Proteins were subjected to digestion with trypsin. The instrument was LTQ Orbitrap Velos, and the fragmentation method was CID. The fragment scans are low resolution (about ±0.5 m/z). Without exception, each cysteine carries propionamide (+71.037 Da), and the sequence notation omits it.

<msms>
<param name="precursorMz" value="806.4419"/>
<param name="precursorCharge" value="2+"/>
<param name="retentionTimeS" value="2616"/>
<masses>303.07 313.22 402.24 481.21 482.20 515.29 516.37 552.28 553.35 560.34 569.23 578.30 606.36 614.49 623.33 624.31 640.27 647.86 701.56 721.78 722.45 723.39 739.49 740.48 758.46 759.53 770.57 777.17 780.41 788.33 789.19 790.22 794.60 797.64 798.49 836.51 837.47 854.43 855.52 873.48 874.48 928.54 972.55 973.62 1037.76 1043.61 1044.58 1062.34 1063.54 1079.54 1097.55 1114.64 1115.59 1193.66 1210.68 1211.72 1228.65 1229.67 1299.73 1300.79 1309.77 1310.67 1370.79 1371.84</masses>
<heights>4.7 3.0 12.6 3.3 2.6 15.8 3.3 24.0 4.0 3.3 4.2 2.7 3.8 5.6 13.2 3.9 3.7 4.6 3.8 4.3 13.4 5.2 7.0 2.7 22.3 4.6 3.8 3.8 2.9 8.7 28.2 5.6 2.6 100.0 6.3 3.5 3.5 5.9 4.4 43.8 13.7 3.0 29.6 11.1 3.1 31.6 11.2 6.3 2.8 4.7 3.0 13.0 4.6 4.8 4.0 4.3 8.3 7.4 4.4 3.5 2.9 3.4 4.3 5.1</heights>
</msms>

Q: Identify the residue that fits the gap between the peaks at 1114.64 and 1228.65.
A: Between the peaks lies a gap of 114.01, matching asparagine (N), for which the residue mass is 114.04.

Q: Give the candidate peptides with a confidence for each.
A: QLAANAAVDGSVIVQR [very strong]

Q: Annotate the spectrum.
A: y2 at 303.07 | y3 at 402.24 | y4 at 515.29 | y5 at 614.49 | y6 at 701.56 | y7 at 758.46 | y8 at 873.48 | y9 at 972.55 | y10 at 1043.61 | y11 at 1114.64 | y12 at 1228.65 | y13 at 1299.73 | y14 at 1370.79 | b3 at 313.22 | b6 at 569.23 | b7 at 640.27 | b8 at 739.49 | b9 at 854.43 | b14 at 1309.77 | y12-NH3 at 1211.72 | b5-NH3 at 481.21 | b6-NH3 at 552.28 | b7-NH3 at 623.33 | b8-NH3 at 722.45 | b9-H2O at 836.51 | b9-NH3 at 837.47 | b12-H2O at 1079.54 | b13-NH3 at 1193.66 | p-H2O^2 at 797.64 | y4+i at 516.37 | b6-NH3+i at 553.35 | b7-NH3+i at 624.31 | b8-NH3+i at 723.39 | y7+i at 759.53 | y8+i at 874.48 | y9+i at 973.62 | y10+i at 1044.58 | y11+i at 1115.59 | y12+i at 1229.67 | y13+i at 1300.79

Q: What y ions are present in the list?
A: y2, y3, y4, y5, y6, y7, y8, y9, y10, y11, y12, y13 and y14.

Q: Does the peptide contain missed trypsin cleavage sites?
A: Missed sites: 0.